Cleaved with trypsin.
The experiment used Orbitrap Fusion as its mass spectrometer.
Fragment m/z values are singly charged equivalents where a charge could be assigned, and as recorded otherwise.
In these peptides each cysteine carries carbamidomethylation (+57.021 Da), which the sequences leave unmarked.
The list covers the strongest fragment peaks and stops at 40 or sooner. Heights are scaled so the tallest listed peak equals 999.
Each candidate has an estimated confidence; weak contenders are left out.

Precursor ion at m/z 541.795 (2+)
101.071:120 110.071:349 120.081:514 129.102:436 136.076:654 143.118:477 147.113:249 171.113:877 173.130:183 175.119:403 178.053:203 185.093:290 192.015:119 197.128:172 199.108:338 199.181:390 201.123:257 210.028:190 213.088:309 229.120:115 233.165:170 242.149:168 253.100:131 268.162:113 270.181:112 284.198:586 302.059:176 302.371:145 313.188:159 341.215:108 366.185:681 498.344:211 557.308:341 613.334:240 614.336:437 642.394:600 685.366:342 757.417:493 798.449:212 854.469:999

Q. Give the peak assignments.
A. y1 (175.119); y4 (498.344); y6 (642.394); y7 (757.417); y8 (854.469); b2 (229.120); y6-NH3++ (313.188); a2 (201.123)

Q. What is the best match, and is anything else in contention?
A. {"IDPDSGPLIR": 0.99}